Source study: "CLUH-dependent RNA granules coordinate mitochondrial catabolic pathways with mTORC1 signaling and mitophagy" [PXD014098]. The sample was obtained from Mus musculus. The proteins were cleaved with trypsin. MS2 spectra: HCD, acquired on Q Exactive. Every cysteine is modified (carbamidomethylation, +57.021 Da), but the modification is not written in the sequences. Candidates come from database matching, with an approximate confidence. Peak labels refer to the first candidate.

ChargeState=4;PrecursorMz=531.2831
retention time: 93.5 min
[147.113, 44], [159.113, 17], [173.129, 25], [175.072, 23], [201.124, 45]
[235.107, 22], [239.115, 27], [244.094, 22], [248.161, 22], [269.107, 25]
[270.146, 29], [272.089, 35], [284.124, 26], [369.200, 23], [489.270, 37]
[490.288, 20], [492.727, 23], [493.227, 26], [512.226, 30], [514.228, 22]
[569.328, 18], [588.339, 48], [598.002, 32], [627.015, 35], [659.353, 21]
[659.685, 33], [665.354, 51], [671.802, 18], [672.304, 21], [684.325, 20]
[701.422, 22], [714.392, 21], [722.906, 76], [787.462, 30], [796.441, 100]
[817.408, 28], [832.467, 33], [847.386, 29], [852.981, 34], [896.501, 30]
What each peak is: 147.113 is y1 +K, 248.161 is y2 +T, 490.288 is y4 +EL, 722.906 is y12²⁺, 796.441 is y13²⁺ +F, 852.981 is y14²⁺ +I, 896.501 is y15²⁺ +S, 598.002 is y15³⁺, 627.015 is y16³⁺ +S, 665.354 is y17³⁺ +D, 244.094 is b3 +GAD
First choice: GADSSIFPRVHSHQIELTK [confident, 99%]
Molecular formula: C93H148N28O29
Precursor mass error: +3.1 ppm
Matched intensity: 37%
Cleavages seen: 9 of 18
Source protein: Phospholipid-transporting ATPase 11C (Atp11c, Q9QZW0)